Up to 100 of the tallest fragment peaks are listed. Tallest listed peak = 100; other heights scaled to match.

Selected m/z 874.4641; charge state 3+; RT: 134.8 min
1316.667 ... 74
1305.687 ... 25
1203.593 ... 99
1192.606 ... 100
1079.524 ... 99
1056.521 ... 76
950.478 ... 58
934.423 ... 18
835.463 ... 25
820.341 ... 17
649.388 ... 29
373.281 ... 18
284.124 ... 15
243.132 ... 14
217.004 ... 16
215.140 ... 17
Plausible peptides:
  KSALELGGNDAFLILEDADFELLK, 90%
Modifications: none
Calculated monoisotopic mass: 2620.3636 Da
Mass error: +2.6 ppm
Matched intensity: 91%
Bond coverage: 9 of 23
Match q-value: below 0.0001
Source protein: NAD-dependent succinate-semialdehyde dehydrogenase (IGS65_007430, A0AAX1K196)
Protein's organism: Streptococcus mutans
Precursor neutral mass: 2620.370 Da
Order not shown by the fragments: K1-A11, A18-D19, F20-E21, L22-K24
Peak annotations: {"int LE-CO": 215.140, "int LE": 243.132, "y3": 373.281, "y5": 649.388, "y7": 835.463, "y8": 950.478, "b11": 1056.521, "y9": 1079.524, "y10": 1192.606, "b12": 1203.593, "y11": 1305.687, "b13": 1316.667}

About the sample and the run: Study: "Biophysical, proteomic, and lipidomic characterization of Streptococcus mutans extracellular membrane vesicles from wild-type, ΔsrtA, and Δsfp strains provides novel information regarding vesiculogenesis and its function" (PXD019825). Organism(s): Streptococcus mutans serotype C. Sample conditions: material: cytoplasmic membrane; medium: Terleckyj defined medium; genotype: sfp deletion. The digesting enzyme was trypsin. The peptides were measured on Q Exactive HF.